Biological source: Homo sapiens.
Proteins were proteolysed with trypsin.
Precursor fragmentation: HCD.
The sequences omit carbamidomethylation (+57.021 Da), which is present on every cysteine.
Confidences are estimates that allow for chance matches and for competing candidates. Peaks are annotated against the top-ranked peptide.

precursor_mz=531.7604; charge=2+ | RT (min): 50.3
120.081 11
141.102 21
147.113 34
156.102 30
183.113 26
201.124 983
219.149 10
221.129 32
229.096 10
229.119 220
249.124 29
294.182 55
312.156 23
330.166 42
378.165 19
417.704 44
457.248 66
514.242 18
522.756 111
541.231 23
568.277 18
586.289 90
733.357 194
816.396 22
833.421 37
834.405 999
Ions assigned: 120.081 imm. F | 147.113 y1 | 201.124 a2 | 221.129 internal-TF-CO | 229.119 b2 | 249.124 internal-TF | 294.182 y2 | 312.156 b3-H2O | 330.166 b3 | 378.165 internal-TFQ(deam) | 417.704 y6²⁺ | 457.248 y3 | 522.756 precursor-H2O²⁺ | 541.231 internal-TFQ(deam)Y | 568.277 y4-H2O | 586.289 y4 | 733.357 y5 | 816.396 y6-H2O | 834.405 y6
Sequences that fit:
  DITFQ(deam)YFK - 99%
Molecular formula: C52H71N9O15
Monoisotopic mass: 1061.5070 Da
Precursor error: -0.7 ppm
Matched intensity: 95%
Bonds covered: 6 of 7
Protein's organism: Homo sapiens
Measured neutral mass: 1061.506 Da
Order not fixed by the main ion series: D1-I2